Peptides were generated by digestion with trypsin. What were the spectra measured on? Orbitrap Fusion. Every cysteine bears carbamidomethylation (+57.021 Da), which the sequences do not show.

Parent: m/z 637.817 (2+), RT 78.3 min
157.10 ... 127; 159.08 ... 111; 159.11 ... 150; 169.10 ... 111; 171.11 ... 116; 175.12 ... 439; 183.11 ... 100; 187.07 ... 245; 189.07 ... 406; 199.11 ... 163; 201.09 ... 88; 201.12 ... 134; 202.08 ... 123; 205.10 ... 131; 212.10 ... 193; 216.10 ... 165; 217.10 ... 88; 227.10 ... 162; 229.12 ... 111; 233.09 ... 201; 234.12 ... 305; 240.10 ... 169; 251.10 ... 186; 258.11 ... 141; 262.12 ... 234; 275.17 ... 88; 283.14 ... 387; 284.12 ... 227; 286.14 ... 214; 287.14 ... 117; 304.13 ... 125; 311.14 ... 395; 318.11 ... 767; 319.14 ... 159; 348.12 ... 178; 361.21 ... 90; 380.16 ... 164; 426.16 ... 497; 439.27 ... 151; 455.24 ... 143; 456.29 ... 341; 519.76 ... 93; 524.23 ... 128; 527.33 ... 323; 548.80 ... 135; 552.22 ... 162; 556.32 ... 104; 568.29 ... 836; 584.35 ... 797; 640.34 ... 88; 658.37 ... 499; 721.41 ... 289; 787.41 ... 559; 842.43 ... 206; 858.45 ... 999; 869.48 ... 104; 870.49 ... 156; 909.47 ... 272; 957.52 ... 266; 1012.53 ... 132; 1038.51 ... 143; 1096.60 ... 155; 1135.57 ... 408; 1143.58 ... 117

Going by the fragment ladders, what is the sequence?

The neutral mass calculated from the precursor m/z 637.817 and charge 2+ is 1273.619 Da.

y ions in order from the C-terminus, measured from water plus a proton (19.018):
y1 175.12: +156.10 = R
y ion 456.29: +281.17 = a stretch of undetermined residues
y ion 527.33: +71.04 = A
y ion 658.37: +131.04 = M
y ion 787.41: +129.04 = E
y ion 858.45: +71.04 = A
y ion 957.52: +99.07 = V
y ion 1143.58: +186.06 = a gap that could be W, or A + D, or E + G
Interval from the last y ion to the full peptide (MH+): 131.05 = M

b series, read from the N-terminus, starting from a proton (1.007):
b2 189.07: +188.06 = a gap that could be G + M, or S + T
b3 318.11: +129.04 = E

Across the two ladders, b 189.07 to the complement of y 1143.58: 57.02 = G

These steps get as far as MGEVAEMA[281.17]R, leaving the gaps open.

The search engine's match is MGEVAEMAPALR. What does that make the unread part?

PAL weighs 281.174, for the gap of 281.17.
Total: 1273.616 Da calculated, 1273.619 Da from the precursor.

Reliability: 0.99
Peak annotations: y8 858.45, b3 318.11, y7 787.41, y6 658.37, y1 175.12, b2 189.07, y4 456.29, y5 527.33, y9 957.52, internal-GEV 286.14, y4-17 439.27, y11 1143.58